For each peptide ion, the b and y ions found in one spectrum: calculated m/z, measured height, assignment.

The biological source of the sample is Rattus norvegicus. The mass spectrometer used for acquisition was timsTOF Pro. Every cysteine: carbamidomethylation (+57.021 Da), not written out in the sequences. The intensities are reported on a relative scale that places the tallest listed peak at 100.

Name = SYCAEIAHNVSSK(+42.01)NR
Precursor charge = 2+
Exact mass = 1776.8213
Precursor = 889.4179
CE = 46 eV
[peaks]
289.162 (77) [y2]
411.133 (41) [b3]
482.170 (66) [b4]
546.299 (78) [y4]
611.213 (55) [b5]
633.331 (75) [y5]
724.297 (21) [b6]
732.400 (45) [y6]
795.334 (100) [b7]
846.443 (46) [y7]
932.393 (84) [b8]
983.502 (42) [y8]
1046.436 (60) [b9]
1054.539 (92) [y9]
1145.504 (55) [b10]
1167.623 (62) [y10]
1232.536 (58) [b11]
1296.666 (10) [y11]
1367.703 (48) [y12]
1527.733 (19) [y13]

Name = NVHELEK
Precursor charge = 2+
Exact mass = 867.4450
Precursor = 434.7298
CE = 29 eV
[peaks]
276.155 (33) [y2]
351.178 (100) [b3]
389.239 (99) [y3]
480.220 (46) [b4]
518.282 (69) [y4]
593.304 (47) [b5]
655.341 (56) [y5]
722.347 (17) [b6]
754.409 (47) [y6]

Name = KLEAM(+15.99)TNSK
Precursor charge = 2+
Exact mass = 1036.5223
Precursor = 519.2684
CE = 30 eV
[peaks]
442.266 (76) [b4]
589.301 (87) [b5]
596.271 (73) [y5]
667.308 (85) [y6]
690.349 (100) [b6]
796.351 (75) [y7]
804.392 (98) [b7]
891.424 (11) [b8]
909.435 (38) [y8]

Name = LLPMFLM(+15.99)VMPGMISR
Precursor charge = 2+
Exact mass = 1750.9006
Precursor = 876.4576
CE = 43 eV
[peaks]
660.350 (100) [y6]
791.390 (70) [y7]
862.457 (69) [b7]
890.459 (77) [y8]
1037.494 (33) [y9]

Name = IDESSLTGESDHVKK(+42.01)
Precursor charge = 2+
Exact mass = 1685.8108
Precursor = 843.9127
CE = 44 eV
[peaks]
229.118 (49) [b2]
317.218 (60) [y2]
358.161 (69) [b3]
416.287 (48) [y3]
445.193 (43) [b4]
532.225 (71) [b5]
553.346 (53) [y4]
645.309 (48) [b6]
668.373 (54) [y5]
746.357 (55) [b7]
755.405 (67) [y6]
803.378 (47) [b8]
884.447 (8) [y7]
932.421 (33) [b9]
941.469 (59) [y8]
1042.516 (100) [y9]
1155.600 (10) [y10]
1242.632 (41) [y11]
1329.664 (77) [y12]
1370.607 (34) [b13]
1458.707 (30) [y13]

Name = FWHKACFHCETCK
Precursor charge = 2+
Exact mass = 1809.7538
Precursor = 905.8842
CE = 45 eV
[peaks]
307.143 (83) [y2]
408.191 (55) [y3]
471.214 (78) [b3]
537.234 (83) [y4]
599.309 (71) [b4]
670.346 (38) [b5]
830.377 (100) [b6]
834.323 (70) [y6]
1114.504 (69) [b8]
1212.459 (68) [y9]
1340.554 (27) [y10]

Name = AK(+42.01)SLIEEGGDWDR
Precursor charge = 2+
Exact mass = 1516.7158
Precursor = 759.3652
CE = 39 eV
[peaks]
242.150 (81) [b2]
329.182 (90) [b3]
442.266 (100) [b4]
476.225 (52) [y3]
555.350 (99) [b5]
591.252 (75) [y4]
648.274 (60) [y5]
684.393 (92) [b6]
705.295 (54) [y6]
834.338 (62) [y7]
870.457 (56) [b8]
963.380 (71) [y8]
1076.464 (40) [y9]
1189.548 (77) [y10]
1276.580 (39) [y11]
1343.611 (66) [b12]

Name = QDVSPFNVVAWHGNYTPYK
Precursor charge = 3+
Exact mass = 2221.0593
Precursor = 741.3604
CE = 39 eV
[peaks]
244.093 (44) [b2]
310.176 (20) [y2]
343.161 (73) [b3]
407.229 (100) [y3]
421.706 (21) [y7^2]
430.193 (14) [b4]
490.235 (50) [y8^2]
508.277 (24) [y4]
527.246 (13) [b5]
583.275 (25) [y9^2]
618.793 (42) [y10^2]
668.328 (18) [y11^2]
690.838 (25) [b12^2]
717.862 (33) [y12^2]
774.883 (97) [y13^2]
785.383 (14) [y6]
788.357 (17) [b7]
842.404 (49) [y7]
848.418 (45) [y14^2]
887.426 (18) [b8]
896.944 (51) [y15^2]
940.460 (29) [y16^2]
979.463 (19) [y8]
989.994 (17) [y17^2]
1038.484 (11) [b18^2]
1047.508 (19) [y18^2]
1165.542 (21) [y9]
1236.580 (31) [y10]
1335.648 (18) [y11]
1434.716 (12) [y12]

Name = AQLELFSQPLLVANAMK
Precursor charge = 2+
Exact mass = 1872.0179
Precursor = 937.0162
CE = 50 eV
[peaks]
313.187 (50) [b3]
349.190 (82) [y3]
442.230 (100) [b4]
463.233 (50) [y4]
534.270 (35) [y5]
555.314 (23) [b5]
633.339 (35) [y6]
789.414 (16) [b7]
859.507 (20) [y8]
917.473 (35) [b8]
956.560 (80) [y9]
1084.618 (35) [y10]
1171.650 (27) [y11]
1318.719 (17) [y12]

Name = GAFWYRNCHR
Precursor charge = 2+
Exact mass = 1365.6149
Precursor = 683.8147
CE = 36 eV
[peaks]
276.134 (30) [b3]
312.178 (32) [y2]
462.214 (26) [b4]
472.209 (19) [y3]
586.251 (100) [y4]
625.277 (25) [b5]
742.353 (48) [y5]
781.378 (28) [b6]
895.421 (5) [b7]
905.416 (51) [y6]
1091.495 (38) [y7]
1192.510 (4) [b9]
1238.564 (11) [y8]

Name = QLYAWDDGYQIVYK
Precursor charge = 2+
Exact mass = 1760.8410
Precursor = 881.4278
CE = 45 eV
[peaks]
310.176 (73) [y2]
405.213 (100) [b3]
409.245 (65) [y3]
476.250 (33) [b4]
522.329 (33) [y4]
650.387 (42) [y5]
662.330 (31) [b5]
777.357 (39) [b6]
813.451 (52) [y6]
870.472 (35) [y7]
892.384 (44) [b7]
949.405 (14) [b8]
985.499 (36) [y8]
1100.526 (73) [y9]
1112.468 (20) [b9]
1240.527 (33) [b10]
1286.605 (59) [y10]
1357.642 (42) [y11]
1520.706 (46) [y12]